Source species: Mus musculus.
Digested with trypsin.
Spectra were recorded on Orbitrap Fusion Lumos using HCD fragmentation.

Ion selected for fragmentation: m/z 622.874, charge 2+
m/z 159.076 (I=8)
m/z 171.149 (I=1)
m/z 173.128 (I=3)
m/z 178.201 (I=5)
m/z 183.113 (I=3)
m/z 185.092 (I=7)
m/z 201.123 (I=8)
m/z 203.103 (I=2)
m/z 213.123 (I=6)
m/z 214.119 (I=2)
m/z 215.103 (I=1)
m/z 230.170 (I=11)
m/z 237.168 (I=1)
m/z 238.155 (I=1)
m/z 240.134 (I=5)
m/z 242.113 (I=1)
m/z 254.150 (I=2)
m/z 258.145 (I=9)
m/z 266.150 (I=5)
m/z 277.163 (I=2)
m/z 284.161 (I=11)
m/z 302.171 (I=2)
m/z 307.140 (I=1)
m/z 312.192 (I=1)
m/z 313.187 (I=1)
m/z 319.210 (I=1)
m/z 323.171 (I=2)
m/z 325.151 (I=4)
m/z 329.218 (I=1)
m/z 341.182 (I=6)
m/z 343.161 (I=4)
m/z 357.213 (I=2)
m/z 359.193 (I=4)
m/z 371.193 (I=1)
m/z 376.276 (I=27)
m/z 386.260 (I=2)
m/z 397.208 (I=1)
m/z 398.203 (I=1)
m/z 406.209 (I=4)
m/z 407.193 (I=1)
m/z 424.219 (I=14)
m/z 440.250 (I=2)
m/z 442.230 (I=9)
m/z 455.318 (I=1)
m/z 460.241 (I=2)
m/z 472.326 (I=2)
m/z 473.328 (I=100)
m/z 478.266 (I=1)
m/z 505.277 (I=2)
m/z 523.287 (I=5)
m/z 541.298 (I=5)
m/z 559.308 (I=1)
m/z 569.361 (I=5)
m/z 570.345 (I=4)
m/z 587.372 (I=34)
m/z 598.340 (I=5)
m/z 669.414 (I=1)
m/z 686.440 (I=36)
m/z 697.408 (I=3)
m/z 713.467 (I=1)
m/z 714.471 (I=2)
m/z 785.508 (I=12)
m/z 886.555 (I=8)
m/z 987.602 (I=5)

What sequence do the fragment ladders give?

The precursor, m/z 622.874 with charge state 2+, has neutral mass 1243.733 Da.

y series, reading in from the C-terminus, initial value water plus a proton (19.018):
y1 376.276: +357.258 = K(+229.16)
y2 473.328: +97.052 = P
y3 587.372: +114.044 = N
y4 686.440: +99.068 = V
y5 785.508: +99.068 = V
y6 886.555: +101.047 = T
y7 987.602: +101.047 = T
From the last y ion to the whole peptide (MH+): 257.14 = a gap (could be R + T, in either order)

The b series goes from the N-terminus, and its starting value is a proton (1.007):
b2 159.076: +158.069 = a gap (could be A + S, or G + T, in either order)
b3 258.145: +99.069 = V
b4 359.193: +101.048 = T
b5 460.241: +101.048 = T
b6 559.308: +99.067 = V

Reading, N- to C-terminus: <gap 158.069>VTTVVNPK[TMT6plex] (unresolved stretches are given as masses).

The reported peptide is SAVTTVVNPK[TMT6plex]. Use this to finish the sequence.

Gap 158.069 -> SA (158.069)
Total: 1243.734 Da calculated, 1243.733 Da from the precursor.

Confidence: near certain, 99%
Explained peaks: 159.076 is b2, 173.128 is internal-VT-CO, 183.113 is internal-VT-H2O, 185.092 is internal-TT-H2O, 201.123 is internal-VT, 203.103 is internal-TT, 214.119 is internal-VN, 230.170 is cleaved tag, 240.134 is b3-H2O, 258.145 is b3, 284.161 is internal-VTT-H2O, 302.171 is internal-VTT, 313.187 is internal-VVN, 341.182 is b4-H2O, 359.193 is b4, 376.276 is y1, 442.230 is b5-H2O, 455.318 is y2-H2O, 460.241 is b5, 473.328 is y2, 541.298 is b6-H2O, 559.308 is b6, 569.361 is y3-H2O, 570.345 is y3-NH3, 587.372 is y3, 669.414 is y4-NH3, 686.440 is y4, 785.508 is y5, 886.555 is y6, 987.602 is y7